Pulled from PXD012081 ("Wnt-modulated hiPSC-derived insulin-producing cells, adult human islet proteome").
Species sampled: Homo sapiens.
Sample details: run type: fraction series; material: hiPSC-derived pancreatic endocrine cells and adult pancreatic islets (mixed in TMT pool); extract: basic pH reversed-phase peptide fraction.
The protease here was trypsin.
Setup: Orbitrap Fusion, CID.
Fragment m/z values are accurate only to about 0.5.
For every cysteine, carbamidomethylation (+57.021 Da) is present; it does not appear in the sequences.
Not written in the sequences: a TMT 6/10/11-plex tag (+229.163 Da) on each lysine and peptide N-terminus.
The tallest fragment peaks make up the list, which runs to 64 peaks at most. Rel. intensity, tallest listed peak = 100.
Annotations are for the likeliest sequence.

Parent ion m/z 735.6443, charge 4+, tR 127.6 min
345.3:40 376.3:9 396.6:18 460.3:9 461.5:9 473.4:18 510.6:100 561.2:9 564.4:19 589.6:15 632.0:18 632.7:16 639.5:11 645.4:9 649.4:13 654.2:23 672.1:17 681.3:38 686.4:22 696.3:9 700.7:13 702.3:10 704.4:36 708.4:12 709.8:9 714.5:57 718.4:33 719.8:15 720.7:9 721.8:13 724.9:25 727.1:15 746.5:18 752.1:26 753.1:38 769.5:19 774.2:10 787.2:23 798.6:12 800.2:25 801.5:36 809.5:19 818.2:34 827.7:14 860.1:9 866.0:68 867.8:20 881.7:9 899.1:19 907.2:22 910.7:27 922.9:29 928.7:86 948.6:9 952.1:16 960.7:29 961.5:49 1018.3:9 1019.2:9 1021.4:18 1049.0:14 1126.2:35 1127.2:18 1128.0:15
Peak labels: y3 +VAR (345.3), y4 +D (460.3), y6 +PE (686.4), y7 +N (800.2), y10^2 +KFV (702.3), y11^2 +T (753.1), y14^2 +GEE (910.7), y15^2 +T (961.5), b6^2 (510.6), b10^2 (718.4), b13^2 +TKF (1021.4), b13^3 (681.3), b18^3 (866.0)
Best hit: LRYEIDTGEETKFVNPEDVAR, 0.99
Modified residues: only the fixed ones
Mass error: +1.3 ppm
Source protein: Heat shock 70 kDa protein 14 (HSPA14, Q0VDF9)
Observed mass: 2938.548 Da